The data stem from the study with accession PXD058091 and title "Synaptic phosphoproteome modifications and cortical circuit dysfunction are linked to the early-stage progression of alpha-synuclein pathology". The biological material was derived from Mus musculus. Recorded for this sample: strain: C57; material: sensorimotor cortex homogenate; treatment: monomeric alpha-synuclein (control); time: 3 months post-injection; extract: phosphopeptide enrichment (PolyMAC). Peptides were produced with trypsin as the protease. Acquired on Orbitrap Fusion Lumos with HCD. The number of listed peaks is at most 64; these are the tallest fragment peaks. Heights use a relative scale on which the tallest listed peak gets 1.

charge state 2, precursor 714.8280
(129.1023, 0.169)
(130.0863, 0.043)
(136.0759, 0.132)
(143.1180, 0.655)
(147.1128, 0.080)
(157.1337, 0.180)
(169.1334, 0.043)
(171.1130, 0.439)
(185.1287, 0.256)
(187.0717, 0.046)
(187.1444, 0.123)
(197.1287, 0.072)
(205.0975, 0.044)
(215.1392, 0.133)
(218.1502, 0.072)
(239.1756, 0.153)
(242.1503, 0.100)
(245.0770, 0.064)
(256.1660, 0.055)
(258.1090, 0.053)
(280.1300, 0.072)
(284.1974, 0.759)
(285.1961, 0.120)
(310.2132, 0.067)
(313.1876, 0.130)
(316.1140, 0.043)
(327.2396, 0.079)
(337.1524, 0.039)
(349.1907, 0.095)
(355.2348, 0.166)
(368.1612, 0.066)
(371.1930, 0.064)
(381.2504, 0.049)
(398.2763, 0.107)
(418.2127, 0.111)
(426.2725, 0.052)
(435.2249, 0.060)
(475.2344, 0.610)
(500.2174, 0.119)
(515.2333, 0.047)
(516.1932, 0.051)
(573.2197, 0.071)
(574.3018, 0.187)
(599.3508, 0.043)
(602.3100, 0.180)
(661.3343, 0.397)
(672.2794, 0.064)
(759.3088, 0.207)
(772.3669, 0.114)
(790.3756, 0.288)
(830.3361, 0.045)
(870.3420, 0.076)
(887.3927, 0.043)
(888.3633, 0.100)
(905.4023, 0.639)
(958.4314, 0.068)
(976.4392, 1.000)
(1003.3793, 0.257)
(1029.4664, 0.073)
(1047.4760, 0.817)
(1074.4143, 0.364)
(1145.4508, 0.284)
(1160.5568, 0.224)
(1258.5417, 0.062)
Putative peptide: GILAADESVGS[+79.9663]MAK
Chance of being right: 99%
Molecular formula: C56H98N15O24PS; Theoretical neutral mass: 1427.6367 Da; Error: +3.3 ppm; Share of listed intensity explained: 81%; Source protein: Fructose-bisphosphate aldolase C (Aldoc, P05063); Protein positions: 29-42; Neutral mass: 1427.641 Da
Identified fragments:
y1-H2O 129.1023
y1-NH3 130.0863
a2 143.1180
y1 147.1128
int. LA-CO 157.1337
b2 171.1130
int. LA 185.1287
int. AD 187.0717
y2 218.1502
int. DE 245.0770
int. LAA 256.1660
int. AAD 258.1090
b3 284.1974
int. ADE 316.1140
a4 327.2396
y3 349.1907
b4 355.2348
int. LAAD 371.1930
a5 398.2763
y4-H3PO4 418.2127
b5 426.2725
y5-H3PO4 475.2344
y4 516.1932
y6-H3PO4 574.3018
y7-H3PO4 661.3343
y6 672.2794
y7 759.3088
y8-H3PO4 790.3756
y8-H2O 870.3420
y8 888.3633
y9-H3PO4 905.4023
y10-H3PO4 976.4392
y9 1003.3793
y11-H3PO4 1047.4760
y10 1074.4143
y11 1145.4508
y12-H3PO4 1160.5568
y12 1258.5417